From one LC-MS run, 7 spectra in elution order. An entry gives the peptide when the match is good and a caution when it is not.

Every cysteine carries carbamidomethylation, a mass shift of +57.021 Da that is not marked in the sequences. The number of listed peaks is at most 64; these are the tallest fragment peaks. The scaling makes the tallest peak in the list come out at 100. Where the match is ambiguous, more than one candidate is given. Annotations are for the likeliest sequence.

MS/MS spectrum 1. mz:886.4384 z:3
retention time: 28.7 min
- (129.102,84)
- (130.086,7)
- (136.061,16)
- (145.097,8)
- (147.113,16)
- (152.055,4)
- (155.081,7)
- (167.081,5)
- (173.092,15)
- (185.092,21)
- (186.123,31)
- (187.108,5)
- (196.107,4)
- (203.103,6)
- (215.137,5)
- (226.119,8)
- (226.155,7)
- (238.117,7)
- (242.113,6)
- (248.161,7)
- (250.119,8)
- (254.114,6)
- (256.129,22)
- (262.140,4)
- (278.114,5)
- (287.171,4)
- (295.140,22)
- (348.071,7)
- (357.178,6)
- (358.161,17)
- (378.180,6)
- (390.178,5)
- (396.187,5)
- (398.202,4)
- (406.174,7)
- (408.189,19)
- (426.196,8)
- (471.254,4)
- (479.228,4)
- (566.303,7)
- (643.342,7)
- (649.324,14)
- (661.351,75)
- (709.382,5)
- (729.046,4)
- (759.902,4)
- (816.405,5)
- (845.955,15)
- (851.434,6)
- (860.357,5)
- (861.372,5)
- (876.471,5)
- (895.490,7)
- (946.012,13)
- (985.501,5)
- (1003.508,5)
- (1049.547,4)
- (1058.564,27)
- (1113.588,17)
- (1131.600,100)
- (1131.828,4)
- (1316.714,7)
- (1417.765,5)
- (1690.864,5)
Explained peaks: 129.102 y1-H2O; 130.086 y1-NH3; 145.097 a2; 147.113 y1; 155.081 b2-H2O; 167.081 internal PS-H2O; 173.092 b2; 185.092 internal PS; 186.123 internal GK; 203.103 internal TT; 226.119 internal PQ; 226.155 internal KP; 248.161 y2; 256.129 b3-H2O; 287.171 internal TGK; 357.178 b4-H2O; 471.254 internal PSASK; 566.303 y12^2; 643.342 y7-H2O; 661.351 y7; 709.382 y15^2; 759.902 y16^2; 845.955 y18^2; 876.471 y9; 895.490 y19^2; 946.012 y20^2; 1049.547 y22-H2O^2; 1058.564 y22^2; 1113.588 y12-H2O; 1131.600 y12; 1316.714 y14; 1417.765 y15
ID: ATTTS(ph)PQTVATTTGKPSASKPGTGTTK (leaning, 80%); alternatively ATT(ph)TSPQTVATTTGKPSASKPGTGTTK (doubtful, 10%); alternatively ATTT(ph)SPQTVATTTGKPSASKPGTGTTK (doubtful, 5%)
The doubt is over which residue is modified.

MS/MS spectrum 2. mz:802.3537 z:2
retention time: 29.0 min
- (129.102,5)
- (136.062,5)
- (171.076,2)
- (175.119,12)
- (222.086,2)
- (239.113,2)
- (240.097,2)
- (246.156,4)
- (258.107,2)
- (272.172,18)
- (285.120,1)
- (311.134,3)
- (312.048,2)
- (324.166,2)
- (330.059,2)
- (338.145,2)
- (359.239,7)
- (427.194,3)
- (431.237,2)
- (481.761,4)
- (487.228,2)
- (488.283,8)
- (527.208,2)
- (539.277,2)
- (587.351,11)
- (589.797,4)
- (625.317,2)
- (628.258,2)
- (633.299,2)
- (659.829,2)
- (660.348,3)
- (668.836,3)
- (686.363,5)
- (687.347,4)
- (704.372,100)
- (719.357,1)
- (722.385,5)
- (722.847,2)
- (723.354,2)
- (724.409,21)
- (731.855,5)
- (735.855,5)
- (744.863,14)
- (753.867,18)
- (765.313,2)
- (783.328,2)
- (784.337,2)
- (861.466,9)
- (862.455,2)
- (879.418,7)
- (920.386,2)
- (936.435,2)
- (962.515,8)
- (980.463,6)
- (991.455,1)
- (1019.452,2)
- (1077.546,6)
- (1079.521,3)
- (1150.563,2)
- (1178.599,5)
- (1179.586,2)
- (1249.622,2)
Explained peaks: 175.119 y1; 246.156 y2; 285.120 b3-H3PO4; 427.194 b5-H3PO4; 879.418 y9; 980.463 y10; 1079.521 y11; 1150.563 y12
ID: S(ph)QSAAVTPSSSTSSAR (leaning, 70%); alternatively SQS(ph)AAVTPSSSTSSAR (doubtful, 20%)
The doubt is over which residue is modified.

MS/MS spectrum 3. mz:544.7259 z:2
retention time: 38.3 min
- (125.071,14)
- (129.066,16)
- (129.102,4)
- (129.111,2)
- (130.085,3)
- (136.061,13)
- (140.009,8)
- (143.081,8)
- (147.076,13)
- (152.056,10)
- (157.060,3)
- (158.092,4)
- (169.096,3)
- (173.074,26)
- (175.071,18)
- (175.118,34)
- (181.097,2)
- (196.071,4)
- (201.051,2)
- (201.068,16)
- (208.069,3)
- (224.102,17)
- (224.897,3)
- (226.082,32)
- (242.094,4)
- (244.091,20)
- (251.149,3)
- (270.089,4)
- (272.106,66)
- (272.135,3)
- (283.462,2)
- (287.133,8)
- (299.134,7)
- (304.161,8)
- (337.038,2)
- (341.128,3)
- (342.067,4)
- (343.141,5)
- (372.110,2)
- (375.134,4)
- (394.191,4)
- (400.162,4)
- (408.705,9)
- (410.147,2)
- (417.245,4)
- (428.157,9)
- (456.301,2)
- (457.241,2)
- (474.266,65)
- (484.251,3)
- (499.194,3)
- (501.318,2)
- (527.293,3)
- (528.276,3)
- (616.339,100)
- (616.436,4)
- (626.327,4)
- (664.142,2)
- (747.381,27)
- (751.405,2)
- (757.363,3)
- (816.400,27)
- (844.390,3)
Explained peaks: 129.066 internal AG; 143.081 internal AA; 147.076 a2; 157.060 b2-H2O; 158.092 y1-NH3; 175.071 b2; 175.118 y1; 244.091 b3-H3PO4; 287.133 y2-NH3; 304.161 y2; 342.067 b3; 375.134 b4-H3PO4; 408.705 y8-H3PO4^2; 417.245 y3; 457.241 y4-NH3; 474.266 y4; 527.293 y5-H2O; 528.276 y5-NH3; 616.339 y6; 747.381 y7; 816.400 y8-H3PO4
ID: SSS(ph)MAAGLER (confident, 99%)
Modified residues: phosphorylation on S3; Elemental formula: C39H70N13O19PS; Order not shown by the fragments: none

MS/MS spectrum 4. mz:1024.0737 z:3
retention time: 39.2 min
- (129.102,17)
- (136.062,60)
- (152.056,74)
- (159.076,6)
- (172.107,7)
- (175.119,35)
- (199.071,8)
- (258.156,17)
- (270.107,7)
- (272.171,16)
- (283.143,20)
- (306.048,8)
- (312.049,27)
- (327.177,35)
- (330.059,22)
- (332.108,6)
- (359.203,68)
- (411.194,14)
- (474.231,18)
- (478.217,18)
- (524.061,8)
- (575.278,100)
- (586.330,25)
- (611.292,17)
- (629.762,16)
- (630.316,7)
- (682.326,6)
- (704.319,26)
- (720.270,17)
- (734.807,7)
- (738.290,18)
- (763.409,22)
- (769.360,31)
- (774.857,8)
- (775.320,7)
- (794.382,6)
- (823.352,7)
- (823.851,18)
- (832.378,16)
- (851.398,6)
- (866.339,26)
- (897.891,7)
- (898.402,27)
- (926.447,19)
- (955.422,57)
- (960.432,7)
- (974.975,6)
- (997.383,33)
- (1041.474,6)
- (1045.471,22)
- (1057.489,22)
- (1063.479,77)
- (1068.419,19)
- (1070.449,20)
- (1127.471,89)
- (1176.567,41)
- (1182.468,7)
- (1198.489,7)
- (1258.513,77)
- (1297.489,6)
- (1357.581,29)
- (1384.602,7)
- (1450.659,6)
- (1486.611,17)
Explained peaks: 159.076 internal SA; 175.119 y1; 258.156 b2; 272.171 y2; 327.177 b3-H3PO4; 332.108 internal DES; 359.203 y3; 474.231 y4; 478.217 y9^2; 611.292 y5; 629.762 y12^2; 682.326 y6; 720.270 b6-H2O; 734.807 y14-H2O^2; 738.290 b6; 769.360 y7; 866.339 b8; 898.402 y8; 955.422 y9; 997.383 b9; 1068.419 b10; 1070.449 y10; 1127.471 y11; 1182.468 b11; 1258.513 y12; 1297.489 b12; 1357.581 y13; 1486.611 y14
ID: RTS(ph)PSEGAMANDESAEVMGDGESAHDSPR (fairly confident, 95%)
Modified residues: phosphorylation on S3; Elemental formula: C116H185N38O54PS2; Order not shown by the fragments: R1-T2, S3-E6, G7-A8, E13-A15

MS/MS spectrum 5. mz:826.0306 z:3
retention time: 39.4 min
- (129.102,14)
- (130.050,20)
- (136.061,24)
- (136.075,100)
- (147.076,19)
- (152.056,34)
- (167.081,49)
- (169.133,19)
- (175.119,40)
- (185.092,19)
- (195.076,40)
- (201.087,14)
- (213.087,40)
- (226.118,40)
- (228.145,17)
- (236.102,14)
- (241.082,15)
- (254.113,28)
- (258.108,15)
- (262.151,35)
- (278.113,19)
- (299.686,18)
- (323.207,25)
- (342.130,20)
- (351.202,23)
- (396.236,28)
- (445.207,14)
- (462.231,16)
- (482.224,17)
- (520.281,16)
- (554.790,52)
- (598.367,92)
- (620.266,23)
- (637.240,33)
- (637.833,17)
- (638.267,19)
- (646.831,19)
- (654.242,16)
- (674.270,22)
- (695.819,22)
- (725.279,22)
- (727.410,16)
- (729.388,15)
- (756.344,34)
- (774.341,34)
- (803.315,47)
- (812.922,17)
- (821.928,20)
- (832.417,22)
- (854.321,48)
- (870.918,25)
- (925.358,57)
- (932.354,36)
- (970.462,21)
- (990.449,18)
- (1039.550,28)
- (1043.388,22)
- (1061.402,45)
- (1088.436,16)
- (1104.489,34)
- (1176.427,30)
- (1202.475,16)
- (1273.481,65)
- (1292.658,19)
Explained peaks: 175.119 y1; 254.113 b3-H3PO4; 299.686 y5^2; 351.202 internal PGPV; 482.224 internal PPATD; 520.281 y9^2; 554.790 y10-H3PO4^2; 598.367 y5; 646.831 y12-H3PO4^2; 695.819 y12^2; 727.410 y6; 821.928 y16-H3PO4^2; 870.918 y16^2; 1039.550 y9; 1292.658 y12-H3PO4
ID: SS(ph)PPATDPGPVPSS(ph)PSQEPPTKR (tentative, 50%); alternatively S(ph)SPPATDPGPVPSS(ph)PSQEPPTKR (doubtful, 25%); alternatively SSPPAT(ph)DPGPVPSS(ph)PSQEPPTKR (doubtful, 5%)
The doubt is over which residue is modified.

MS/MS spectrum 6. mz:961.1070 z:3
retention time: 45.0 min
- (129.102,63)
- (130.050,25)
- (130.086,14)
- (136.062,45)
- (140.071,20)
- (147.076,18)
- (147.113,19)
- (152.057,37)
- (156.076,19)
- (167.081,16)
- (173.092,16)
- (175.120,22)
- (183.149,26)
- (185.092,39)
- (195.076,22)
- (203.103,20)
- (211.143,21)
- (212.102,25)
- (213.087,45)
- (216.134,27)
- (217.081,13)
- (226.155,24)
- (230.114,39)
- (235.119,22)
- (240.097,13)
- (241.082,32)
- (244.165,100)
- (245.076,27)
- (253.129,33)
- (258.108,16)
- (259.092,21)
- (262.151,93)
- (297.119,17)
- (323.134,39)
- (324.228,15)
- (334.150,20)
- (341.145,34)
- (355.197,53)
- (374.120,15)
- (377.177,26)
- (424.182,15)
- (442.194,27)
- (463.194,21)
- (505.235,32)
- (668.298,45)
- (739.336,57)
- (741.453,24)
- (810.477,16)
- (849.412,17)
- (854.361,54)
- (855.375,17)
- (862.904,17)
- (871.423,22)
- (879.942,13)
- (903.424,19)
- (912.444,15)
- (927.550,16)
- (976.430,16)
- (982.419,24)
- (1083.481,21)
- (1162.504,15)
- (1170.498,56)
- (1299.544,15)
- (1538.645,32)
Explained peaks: 175.120 y1; 185.092 b2-H2O; 203.103 b2; 262.151 y2; 324.228 internal PLI; 377.177 y3; 505.235 y4; 668.298 y5; 739.336 y6; 741.453 b7; 810.477 b8-H2O; 854.361 y7; 927.550 b9; 982.419 y8; 1170.498 y10; 1299.544 y11
ID: TTSKPLISVTAQS(ph)STESTQDAYQDSR (tentative, 40%); alternatively TTSKPLISVT(ph)AQSSTESTQDAYQDSR (doubtful, 30%); alternatively TTSKPLISVTAQSS(ph)TESTQDAYQDSR (doubtful, 15%); alternatively TTSKPLIS(ph)VTAQSSTESTQDAYQDSR (doubtful, 10%)
The doubt is over which residue is modified.

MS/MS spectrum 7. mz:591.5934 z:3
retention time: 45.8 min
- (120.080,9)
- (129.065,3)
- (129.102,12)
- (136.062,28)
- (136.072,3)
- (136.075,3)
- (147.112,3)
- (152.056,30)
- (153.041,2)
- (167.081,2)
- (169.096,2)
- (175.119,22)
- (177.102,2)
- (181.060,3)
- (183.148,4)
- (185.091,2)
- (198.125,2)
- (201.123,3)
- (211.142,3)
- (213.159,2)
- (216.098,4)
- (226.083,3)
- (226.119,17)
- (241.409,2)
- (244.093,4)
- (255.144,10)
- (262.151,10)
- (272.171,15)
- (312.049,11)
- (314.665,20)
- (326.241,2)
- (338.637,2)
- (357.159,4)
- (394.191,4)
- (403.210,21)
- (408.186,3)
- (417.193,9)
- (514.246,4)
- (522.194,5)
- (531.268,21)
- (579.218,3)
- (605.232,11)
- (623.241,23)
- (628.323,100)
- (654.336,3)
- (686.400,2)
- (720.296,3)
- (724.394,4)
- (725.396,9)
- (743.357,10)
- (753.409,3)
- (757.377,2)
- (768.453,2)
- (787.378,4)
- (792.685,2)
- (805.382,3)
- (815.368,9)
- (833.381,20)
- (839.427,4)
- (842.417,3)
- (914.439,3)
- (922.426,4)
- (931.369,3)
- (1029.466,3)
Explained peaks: 175.119 y1; 183.148 internal PL-CO; 198.125 internal PQ-CO; 211.142 internal PL; 213.159 internal LV; 226.119 internal PQ; 255.144 y2-NH3; 272.171 y2; 314.665 y5^2; 357.159 internal PQM; 403.210 y3; 417.193 b8-H3PO4^2; 514.246 y4-NH3; 522.194 b5-H2O; 531.268 y4; 623.241 b6-H3PO4; 628.323 y5; 720.296 b7-H3PO4; 743.357 y6; 833.381 b8-H3PO4; 842.417 y7
ID: GSEEHT(ph)PLVDPQMPR (leaning, 70%); alternatively GS(ph)EEHTPLVDPQMPR (doubtful, 30%)
The doubt is over which residue is modified.

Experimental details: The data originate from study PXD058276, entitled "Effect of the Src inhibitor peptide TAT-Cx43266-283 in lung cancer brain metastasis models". Source organism: Mus musculus. Recorded for this sample: extract: phosphopeptides (titanium dioxide enrichment). The sample was digested using trypsin. The data come from Q Exactive.